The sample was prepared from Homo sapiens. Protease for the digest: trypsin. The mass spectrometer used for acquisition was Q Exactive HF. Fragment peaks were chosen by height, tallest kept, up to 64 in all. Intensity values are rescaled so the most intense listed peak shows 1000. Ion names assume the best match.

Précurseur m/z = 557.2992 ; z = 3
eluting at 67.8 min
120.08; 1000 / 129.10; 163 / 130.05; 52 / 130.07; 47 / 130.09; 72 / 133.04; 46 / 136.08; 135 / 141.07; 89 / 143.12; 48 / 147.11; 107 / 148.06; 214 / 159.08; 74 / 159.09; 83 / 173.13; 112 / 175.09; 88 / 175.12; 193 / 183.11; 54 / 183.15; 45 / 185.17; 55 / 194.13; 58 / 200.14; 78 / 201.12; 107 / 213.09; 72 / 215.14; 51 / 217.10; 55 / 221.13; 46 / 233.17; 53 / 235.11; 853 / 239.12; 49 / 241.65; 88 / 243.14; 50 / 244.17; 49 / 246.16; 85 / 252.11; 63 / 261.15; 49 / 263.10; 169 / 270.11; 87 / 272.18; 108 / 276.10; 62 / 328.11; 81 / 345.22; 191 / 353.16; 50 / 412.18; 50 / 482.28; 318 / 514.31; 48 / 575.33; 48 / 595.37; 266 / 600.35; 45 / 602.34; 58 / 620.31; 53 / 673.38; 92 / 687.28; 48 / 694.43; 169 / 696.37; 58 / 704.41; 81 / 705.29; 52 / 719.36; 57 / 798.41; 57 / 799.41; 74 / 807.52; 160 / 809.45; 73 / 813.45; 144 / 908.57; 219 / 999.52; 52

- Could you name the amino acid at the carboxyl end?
  R, arginine.

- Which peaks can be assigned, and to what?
  120.08 -> imm. F, 175.12 -> y1, 215.14 -> int. TL, 235.11 -> a2, 239.12 -> int. HT, 241.65 -> y4^2+, 246.16 -> y2, 252.11 -> int. NH, 263.10 -> b2, 345.22 -> y3, 353.16 -> int. TNH, 482.28 -> y4, 514.31 -> y9-18^2+, 595.37 -> y5, 694.43 -> y6, 704.41 -> y12^2+, 807.52 -> y7, 908.57 -> y8

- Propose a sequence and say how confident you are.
  1) DFFTNHTLVLHVAR, near certain

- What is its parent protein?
  Protein-arginine deiminase type-4 (PADI4, Q9UM07), residues 192 to 205.

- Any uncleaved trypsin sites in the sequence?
  No.

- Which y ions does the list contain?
  y1, y2, y3, y4, y5, y6, y7, y8 and y12.